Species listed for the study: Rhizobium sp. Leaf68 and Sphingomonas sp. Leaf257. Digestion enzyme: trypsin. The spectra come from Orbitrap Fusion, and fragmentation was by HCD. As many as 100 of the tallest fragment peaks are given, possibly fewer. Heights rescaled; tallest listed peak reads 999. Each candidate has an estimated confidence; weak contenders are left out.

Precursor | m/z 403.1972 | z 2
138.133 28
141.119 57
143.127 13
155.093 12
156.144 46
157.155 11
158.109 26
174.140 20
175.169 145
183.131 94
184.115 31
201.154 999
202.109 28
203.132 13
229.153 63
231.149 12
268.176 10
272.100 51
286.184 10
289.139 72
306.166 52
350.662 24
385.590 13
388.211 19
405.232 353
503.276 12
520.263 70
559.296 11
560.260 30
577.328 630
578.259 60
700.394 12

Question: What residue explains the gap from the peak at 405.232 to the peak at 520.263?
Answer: Between the peaks lies a gap of 115.031, matching aspartate (D), for which the residue mass is 115.027.

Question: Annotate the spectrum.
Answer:
  306.166 y(2)
  405.232 y(3)
  520.263 y(4)
  289.139 y(5)++
  388.211 y(3)-NH3
  560.260 y(5)-NH3

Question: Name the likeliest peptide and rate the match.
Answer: DLGDVMR
P(correct): 0.99

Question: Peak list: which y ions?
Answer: y2, y3, y4 and y5.